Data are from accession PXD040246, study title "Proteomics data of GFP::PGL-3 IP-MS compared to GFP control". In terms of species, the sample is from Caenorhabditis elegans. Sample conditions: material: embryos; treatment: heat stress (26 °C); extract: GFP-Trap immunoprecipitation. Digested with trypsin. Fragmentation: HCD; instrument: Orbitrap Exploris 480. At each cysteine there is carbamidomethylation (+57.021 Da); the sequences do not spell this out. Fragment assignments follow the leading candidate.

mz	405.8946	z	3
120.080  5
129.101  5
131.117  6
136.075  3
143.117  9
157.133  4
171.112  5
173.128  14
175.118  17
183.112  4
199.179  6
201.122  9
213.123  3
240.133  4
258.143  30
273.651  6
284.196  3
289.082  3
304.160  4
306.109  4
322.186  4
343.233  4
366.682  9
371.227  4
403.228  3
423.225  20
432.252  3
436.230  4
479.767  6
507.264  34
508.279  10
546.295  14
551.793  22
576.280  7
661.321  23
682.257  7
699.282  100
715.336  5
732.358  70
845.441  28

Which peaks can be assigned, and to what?
732.358 is y(6), 258.143 is b(3), 845.441 is y(7), 661.321 is y(5), 551.793 is y(10)++, 423.225 is y(7)++, 175.118 is y(1), 173.128 is a(2), 546.295 is y(4), 508.279 is y(9)++, 366.682 is y(6)++, 201.122 is b(2), 143.117 is internal GL-CO, 273.651 is y(4)++, 479.767 is y(8)++, 715.336 is y(6)-NH3, 171.112 is internal GL, 343.233 is a(4), 183.112 is b(2)-H2O, 304.160 is y(2), 240.133 is b(3)-H2O, 371.227 is b(4), 284.196 is internal GLI, 432.252 is y(3)

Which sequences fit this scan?
#1 ISGLIADNKER (high)